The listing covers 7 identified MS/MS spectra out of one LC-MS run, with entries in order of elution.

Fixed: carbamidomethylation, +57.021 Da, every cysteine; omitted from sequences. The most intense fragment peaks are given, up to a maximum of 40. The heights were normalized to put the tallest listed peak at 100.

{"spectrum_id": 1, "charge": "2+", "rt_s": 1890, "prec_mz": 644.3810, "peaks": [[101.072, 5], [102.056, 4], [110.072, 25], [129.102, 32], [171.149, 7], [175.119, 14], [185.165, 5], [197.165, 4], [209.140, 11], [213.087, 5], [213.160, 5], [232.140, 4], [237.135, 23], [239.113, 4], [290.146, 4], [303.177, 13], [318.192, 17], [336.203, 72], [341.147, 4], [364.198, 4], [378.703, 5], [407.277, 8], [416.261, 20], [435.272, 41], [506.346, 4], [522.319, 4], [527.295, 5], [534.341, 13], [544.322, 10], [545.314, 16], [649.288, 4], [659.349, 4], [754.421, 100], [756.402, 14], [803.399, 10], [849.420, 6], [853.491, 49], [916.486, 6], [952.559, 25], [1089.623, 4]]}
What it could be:
#1 VVHVVPALSPGGR | very strong
Assignments:
H immonium	110.072
a2	171.149
y1	175.119
int VH-CO	209.140
y2	232.140
int VH	237.135
b3-H2O	318.192
b3	336.203
a4	407.277
b4	435.272
a5	506.346
b5	534.341
y11^2+	545.314
y8	754.421
y9	853.491
y10	952.559
y11	1089.623

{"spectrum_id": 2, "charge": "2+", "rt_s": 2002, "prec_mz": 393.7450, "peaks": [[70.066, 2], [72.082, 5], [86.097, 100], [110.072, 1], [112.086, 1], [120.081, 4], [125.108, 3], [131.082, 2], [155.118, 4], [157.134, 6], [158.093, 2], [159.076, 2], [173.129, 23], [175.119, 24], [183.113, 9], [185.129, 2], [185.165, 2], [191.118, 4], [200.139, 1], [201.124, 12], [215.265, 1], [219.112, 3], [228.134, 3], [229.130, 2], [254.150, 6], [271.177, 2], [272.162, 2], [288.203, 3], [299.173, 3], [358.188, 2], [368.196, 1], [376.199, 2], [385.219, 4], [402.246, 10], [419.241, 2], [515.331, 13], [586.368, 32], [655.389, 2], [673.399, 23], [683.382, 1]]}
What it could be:
#1 LSALNIR | very strong
Assignments:
L/I immonium	86.097
R-NH3 immonium	112.086
int SA-CO	131.082
int AL-CO	157.134
y1-NH3	158.093
int SA	159.076
a2	173.129
y1	175.119
b2-H2O	183.113
int AL	185.129
int LN-CO	200.139
b2	201.124
int LN	228.134
b3-H2O	254.150
y2-NH3	271.177
b3	272.162
y2	288.203
int ALN	299.173
y3-NH3	385.219
y3	402.246
y4	515.331
y5	586.368
y6-H2O	655.389
y6	673.399

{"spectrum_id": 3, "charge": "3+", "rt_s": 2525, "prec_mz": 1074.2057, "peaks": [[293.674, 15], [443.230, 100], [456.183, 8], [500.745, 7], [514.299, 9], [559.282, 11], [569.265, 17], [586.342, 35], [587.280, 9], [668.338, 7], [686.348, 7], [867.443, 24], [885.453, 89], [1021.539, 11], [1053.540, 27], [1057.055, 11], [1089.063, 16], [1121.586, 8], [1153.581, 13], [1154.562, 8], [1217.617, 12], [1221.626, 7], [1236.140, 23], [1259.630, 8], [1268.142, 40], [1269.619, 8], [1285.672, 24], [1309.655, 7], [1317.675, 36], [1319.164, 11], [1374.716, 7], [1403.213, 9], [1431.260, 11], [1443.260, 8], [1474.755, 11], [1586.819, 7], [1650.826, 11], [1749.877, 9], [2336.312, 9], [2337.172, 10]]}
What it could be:
#1 GSQSGGIVTQEAPIHVSNVM[Oxidation]IVDPSDGRPTR | strong
Assignments:
y5^2+	293.674
y8^2+	443.230
b6-H2O	456.183
y9^2+	500.745
a7	559.282
b7-H2O	569.265
y5	586.342
b7	587.280
b8-H2O	668.338
b8	686.348
y8-H2O	867.443
y8	885.453
y19-CH4SO^2+	1021.539
y19^2+	1053.540
y20^2+	1089.063
y21-CH4SO^2+	1121.586
y21^2+	1153.581
y22^2+	1217.617
y23-CH4SO^2+	1236.140
y23-NH3^2+	1259.630
y23^2+	1268.142
y24-CH4SO^2+	1285.672
y24^2+	1317.675
y28^2+	1474.755

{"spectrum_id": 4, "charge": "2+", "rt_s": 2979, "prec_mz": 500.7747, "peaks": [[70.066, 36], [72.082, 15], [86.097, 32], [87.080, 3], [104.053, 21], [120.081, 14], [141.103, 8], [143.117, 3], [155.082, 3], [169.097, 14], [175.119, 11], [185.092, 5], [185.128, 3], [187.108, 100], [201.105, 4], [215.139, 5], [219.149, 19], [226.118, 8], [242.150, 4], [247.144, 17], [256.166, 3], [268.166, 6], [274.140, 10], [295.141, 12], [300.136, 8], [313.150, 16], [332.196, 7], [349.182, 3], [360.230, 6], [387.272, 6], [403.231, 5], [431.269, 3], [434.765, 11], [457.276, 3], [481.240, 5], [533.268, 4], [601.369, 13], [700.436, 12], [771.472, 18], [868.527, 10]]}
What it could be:
#1 VFLAAPGASPA | very strong
Assignments:
P immonium	70.066
V immonium	72.082
L/I immonium	86.097
F immonium	120.081
int PG	155.082
y2-H2O	169.097
int SP	185.092
int LA	185.128
y2	187.108
a2	219.149
int APG	226.118
b2	247.144
int LAA	256.166
y3	274.140
int PGAS	313.150
int FLA	332.196
b3	360.230
int FLAA	403.231
b4	431.269
y6-H2O	481.240
Likely interfering peptide: MPAVVDLVR, charge 2, m/z 500.29; its peaks: y1 175.119, b3 300.136, y3 387.272, y5 601.369, y6 700.436, y7 771.472, y8 868.527

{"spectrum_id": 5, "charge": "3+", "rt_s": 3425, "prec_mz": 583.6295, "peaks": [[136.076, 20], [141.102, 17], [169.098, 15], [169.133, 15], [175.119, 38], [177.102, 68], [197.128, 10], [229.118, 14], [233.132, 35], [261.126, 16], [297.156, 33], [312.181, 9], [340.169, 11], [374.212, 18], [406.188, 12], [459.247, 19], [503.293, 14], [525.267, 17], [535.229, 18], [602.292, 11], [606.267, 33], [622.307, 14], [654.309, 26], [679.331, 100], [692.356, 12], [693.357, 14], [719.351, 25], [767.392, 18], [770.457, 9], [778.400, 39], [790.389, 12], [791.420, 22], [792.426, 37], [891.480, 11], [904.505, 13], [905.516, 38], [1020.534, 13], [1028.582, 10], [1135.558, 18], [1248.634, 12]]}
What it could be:
#1 GFPAQLDELVGYFHR | very strong
Assignments:
Y immonium	136.076
int PA-CO	141.102
int PA	169.098
y1	175.119
a2	177.102
int LD	229.118
int PAQ	297.156
y2	312.181
y5^2+	340.169
y3	459.247
int PAQLD	525.267
y4	622.307
int PAQLDE	654.309
y5	679.331
y6	778.400
y7	891.480
y8	1020.534
y9	1135.558
y10	1248.634

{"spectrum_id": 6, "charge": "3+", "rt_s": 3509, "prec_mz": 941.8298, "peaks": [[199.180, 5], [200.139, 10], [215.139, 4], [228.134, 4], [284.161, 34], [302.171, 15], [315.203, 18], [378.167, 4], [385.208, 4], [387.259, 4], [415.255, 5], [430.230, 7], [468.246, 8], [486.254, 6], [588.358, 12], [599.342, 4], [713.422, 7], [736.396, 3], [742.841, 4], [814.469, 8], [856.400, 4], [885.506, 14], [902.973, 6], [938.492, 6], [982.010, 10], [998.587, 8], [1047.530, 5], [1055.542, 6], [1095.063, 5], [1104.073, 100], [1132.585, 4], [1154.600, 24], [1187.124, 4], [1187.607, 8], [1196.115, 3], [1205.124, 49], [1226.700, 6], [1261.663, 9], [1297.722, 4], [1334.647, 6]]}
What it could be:
#1 STLITTPFSATSTAAEVLTEVDLSGRR | strong
Assignments:
int TL	215.139
b3-H2O	284.161
b3	302.171
a4	387.259
b4	415.255
y5	588.358
b6-H2O	599.342
y17^2+	902.973
y18^2+	938.492
y19^2+	982.010
y20^2+	1055.542
y21-H2O^2+	1095.063
y21^2+	1104.073
y22^2+	1154.600
y23-H2O^2+	1196.115
y23^2+	1205.124
y24^2+	1261.663

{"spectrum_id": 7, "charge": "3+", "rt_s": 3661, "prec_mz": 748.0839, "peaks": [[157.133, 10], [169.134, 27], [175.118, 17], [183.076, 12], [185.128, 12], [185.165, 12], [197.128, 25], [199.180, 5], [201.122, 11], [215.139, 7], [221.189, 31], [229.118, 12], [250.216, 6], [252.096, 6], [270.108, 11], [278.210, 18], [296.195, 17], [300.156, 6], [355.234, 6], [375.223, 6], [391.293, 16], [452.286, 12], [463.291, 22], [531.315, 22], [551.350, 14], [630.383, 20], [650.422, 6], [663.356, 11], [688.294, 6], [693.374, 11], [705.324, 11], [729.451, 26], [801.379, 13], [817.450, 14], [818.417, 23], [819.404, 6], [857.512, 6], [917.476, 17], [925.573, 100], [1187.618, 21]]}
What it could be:
#1 LADNGYALVEASLPVVVGVVEK | strong
Assignments:
a2	157.133
int PV-CO	169.134
b2	185.128
int PV	197.128
int SL	201.122
int VE	229.118
int PVV	296.195
b3	300.156
int VVVG	355.234
y3	375.223
int PVVVG	452.286
y9^2+	463.291
y5	531.315
y6	630.383
b7-NH3	688.294
b7	705.324
y7	729.451
b8-NH3	801.379
b9	917.476
y9	925.573

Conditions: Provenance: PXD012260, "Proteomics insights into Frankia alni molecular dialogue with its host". The sample material stems from Frankia alni ACN14a. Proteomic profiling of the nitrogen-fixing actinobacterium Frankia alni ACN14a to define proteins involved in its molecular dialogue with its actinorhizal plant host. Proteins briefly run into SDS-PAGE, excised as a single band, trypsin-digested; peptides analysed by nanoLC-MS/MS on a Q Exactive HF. Protein cleavage by trypsin.